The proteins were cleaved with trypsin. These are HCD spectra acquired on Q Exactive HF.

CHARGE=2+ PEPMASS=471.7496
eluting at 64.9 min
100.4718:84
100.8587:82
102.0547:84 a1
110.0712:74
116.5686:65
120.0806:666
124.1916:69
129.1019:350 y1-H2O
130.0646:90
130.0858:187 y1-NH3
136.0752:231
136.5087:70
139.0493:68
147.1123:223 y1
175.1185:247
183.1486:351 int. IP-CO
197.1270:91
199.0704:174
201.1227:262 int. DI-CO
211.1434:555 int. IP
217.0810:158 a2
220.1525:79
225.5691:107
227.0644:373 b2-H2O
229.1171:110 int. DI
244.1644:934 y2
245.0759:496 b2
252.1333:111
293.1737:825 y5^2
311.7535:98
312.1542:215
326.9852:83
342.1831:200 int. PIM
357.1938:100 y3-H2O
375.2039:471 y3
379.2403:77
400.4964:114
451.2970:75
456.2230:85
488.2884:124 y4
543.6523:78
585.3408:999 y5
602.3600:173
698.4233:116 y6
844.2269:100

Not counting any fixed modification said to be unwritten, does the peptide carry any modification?
None.

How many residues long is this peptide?
The peptide is 8 residues long.

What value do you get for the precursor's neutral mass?
941.485 Da, obtained as 2 × (m/z − 1.00728).

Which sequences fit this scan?
EDIPIMPK [99%]

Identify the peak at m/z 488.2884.
m/z 488.2884 represents y4, namely the last 4 residues (IMPK), charge 1+.

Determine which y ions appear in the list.
y1, y2, y3, y4, y5 and y6.